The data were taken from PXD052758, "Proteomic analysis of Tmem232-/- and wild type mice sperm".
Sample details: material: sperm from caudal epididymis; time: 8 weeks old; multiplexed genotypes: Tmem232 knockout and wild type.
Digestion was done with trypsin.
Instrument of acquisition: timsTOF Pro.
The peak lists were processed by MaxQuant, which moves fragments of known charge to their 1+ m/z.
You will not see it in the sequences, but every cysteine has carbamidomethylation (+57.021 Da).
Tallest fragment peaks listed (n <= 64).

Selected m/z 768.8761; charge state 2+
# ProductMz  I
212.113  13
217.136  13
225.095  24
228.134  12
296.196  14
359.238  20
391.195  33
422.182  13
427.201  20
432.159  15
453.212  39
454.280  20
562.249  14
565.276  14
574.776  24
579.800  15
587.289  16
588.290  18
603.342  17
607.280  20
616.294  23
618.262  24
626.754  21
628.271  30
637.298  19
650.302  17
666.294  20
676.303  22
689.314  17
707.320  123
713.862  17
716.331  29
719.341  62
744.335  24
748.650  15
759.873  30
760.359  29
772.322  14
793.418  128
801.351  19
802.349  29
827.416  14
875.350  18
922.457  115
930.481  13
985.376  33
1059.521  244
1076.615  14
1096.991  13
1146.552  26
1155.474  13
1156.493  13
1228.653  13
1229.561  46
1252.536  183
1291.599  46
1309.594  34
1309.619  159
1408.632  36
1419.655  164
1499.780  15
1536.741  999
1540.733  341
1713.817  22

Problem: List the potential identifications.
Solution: VQYSHEGTFEAIR
Confidence in the match: 0.99

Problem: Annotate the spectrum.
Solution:
- 359.238: y(3)
- 793.418: y(7)
- 922.457: y(8)
- 1059.521: y(9)
- 1146.552: y(10)
- 1309.619: y(11)
- 719.341: y(12)²⁺
- 228.134: b(2)
- 391.195: b(3)
- 744.335: b(6)
- 801.351: b(7)
- 1291.599: y(11)-H2O
- 1419.655: y(12)-H2O
- 716.331: a(6)
- 759.873: precursor-H2O²⁺
- 760.359: precursor-NH3²⁺
- 1536.741: precursor